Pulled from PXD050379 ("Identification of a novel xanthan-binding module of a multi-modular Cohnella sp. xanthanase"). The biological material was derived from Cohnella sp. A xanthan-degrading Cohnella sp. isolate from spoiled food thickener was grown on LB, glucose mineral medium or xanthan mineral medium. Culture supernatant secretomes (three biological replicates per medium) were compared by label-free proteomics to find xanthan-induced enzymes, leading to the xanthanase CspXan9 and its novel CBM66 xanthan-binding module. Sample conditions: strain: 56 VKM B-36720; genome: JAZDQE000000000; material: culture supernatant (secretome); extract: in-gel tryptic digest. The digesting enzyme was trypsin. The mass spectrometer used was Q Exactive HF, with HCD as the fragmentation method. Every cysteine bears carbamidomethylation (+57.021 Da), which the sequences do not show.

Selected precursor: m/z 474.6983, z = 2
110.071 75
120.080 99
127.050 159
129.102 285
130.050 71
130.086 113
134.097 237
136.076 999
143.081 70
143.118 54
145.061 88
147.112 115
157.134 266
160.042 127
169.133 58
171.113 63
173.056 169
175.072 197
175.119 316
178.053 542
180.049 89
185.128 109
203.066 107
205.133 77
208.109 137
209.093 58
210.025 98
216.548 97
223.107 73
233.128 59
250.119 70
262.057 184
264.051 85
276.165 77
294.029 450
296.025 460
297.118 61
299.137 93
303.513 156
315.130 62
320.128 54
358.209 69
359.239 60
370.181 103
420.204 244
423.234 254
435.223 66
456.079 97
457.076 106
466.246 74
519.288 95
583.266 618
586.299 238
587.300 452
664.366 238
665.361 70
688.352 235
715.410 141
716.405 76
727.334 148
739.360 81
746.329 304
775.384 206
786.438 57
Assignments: 136.076 immonium Y, 175.072 a2, 175.119 y1, 203.066 b2, 420.204 y3, 583.266 y4, 746.329 y5
Peptide: DSYYNMR (90%)
Calculated monoisotopic mass: 947.3807 Da | Intensity explained: 26% | Bond coverage: 4 of 6 | Protein match: Peptidase T (pepT, A0ABT6TVP8) | Location: 319-325 | Precursor neutral mass: 947.382 Da | Residues whose order the peaks leave open: D1-S2, N5-M6